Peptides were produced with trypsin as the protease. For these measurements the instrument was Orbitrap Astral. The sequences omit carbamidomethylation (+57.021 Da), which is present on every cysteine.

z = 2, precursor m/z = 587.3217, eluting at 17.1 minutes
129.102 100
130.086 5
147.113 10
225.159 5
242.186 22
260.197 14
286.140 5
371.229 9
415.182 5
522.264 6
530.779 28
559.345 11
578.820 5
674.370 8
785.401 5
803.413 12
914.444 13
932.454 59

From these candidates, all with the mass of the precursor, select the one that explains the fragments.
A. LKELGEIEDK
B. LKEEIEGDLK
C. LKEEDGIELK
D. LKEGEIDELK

C, sequence LKEEDGIELK.

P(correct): 99%
Fragment ions: y1-H2O 129.102, y1-NH3 130.086, y1 147.113, b2-NH3 225.159, b2 242.186, y2 260.197, int DGI 286.140, b3 371.229, int EDGI 415.182, y9-NH3²⁺ 522.264, y9²⁺ 530.779, y5 559.345, y6 674.370, b7 785.401, y7 803.413, b8 914.444, y8 932.454